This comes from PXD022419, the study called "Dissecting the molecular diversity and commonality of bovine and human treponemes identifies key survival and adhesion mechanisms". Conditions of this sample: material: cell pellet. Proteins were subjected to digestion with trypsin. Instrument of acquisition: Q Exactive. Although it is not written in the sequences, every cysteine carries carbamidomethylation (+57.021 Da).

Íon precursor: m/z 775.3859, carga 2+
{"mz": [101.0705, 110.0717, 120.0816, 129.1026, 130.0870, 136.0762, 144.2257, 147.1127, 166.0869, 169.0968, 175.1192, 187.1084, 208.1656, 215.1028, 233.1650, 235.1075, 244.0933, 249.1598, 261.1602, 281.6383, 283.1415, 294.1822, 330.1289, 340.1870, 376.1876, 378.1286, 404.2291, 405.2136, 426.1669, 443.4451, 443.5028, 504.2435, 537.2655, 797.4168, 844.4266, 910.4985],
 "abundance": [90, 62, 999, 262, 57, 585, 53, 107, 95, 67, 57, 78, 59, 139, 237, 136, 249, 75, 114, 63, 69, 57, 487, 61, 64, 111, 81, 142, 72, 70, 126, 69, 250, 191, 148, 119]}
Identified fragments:
147.11 y1
294.18 y2
537.27 y4
797.42 y6
910.50 y7
215.10 b2
330.13 b3
129.10 y1-H2O
130.09 y1-NH3
404.23 y3-H2O
405.21 y3-NH3
187.11 a2
233.17 int IF-CO
244.09 int DQ
261.16 int IF
376.19 int FID
378.13 int DDF
426.17 int DFY
504.24 int FIDQ
101.07 imm Q
120.08 imm F
136.08 imm Y
Putative peptide: VDDFYIFIDQFK
Posterior probability: 99%
Chemical formula: C76H104N14O21; Theoretical neutral mass: 1548.7500 Da; Mass error: +4.6 ppm; Protein: Flagellar filament outer layer protein FlaA (FUT82_03550, A0A0B7GV46); Residues: 196-207; Observed mass: 1548.757 Da